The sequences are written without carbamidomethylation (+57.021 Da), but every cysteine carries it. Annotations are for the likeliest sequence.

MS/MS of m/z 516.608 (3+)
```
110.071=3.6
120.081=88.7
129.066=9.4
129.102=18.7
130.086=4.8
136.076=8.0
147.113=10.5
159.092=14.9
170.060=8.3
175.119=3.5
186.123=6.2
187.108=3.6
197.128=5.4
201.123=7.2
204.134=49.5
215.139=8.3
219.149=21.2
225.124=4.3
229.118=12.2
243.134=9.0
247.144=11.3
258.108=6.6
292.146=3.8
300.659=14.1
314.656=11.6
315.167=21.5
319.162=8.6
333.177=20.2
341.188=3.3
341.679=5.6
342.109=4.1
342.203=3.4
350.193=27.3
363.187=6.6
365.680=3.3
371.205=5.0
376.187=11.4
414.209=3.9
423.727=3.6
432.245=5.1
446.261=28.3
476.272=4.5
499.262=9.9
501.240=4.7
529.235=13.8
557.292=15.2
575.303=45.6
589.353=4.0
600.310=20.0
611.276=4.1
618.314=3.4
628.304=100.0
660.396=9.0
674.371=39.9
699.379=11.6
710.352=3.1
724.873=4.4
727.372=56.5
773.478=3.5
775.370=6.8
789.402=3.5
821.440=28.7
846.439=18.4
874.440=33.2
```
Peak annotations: y1 = 147.113 | y2 = 204.134 | y3 = 333.177 | y4 = 446.261 | y5 = 575.303 | y6 = 674.371 | y7 = 821.440 | y12++ = 724.873 | b3 = 371.205 | b4 = 499.262 | b5 = 628.304 | b5++ = 314.656 | b6 = 727.372 | b7 = 874.440 | y1-H2O = 129.102 | y1-NH3 = 130.086 | y2-H2O = 186.123 | y3-H2O = 315.167 | y5-H2O = 557.292 | b5-NH3 = 611.276 | b6-NH3 = 710.352 | a2 = 187.108 | a5 = 600.310 | a6 = 699.379 | internal EV-CO = 201.123 | internal EL-CO = 215.139 | internal VF-CO = 219.149 | internal EL-H2O = 225.124 | internal EV = 229.118 | internal EL = 243.134 | internal VF = 247.144 | internal VEL = 342.203 | internal EVF = 376.187 | internal RQE = 414.209 | internal DRQE = 529.235 | Imm-F = 120.081
Best hit: VDRQEVFVELEGK (0.99)
Modified residues: none
Elemental formula: C68H110N18O23
Monoisotopic mass: 1546.7991 Da
Bond coverage: 11 of 12
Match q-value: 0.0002
Order not shown by the fragments: D2-R3
Looks chimeric with: GAEIALITDK, 2+, precursor 515.79. Ions: b2 = 129.066 | b3 = 258.108 | y3 = 363.187 | y4 = 476.272 | y5 = 589.353 | y6 = 660.396 | y7 = 773.478

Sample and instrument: Protease for the digest: trypsin. These are HCD spectra acquired on Orbitrap Exploris 480.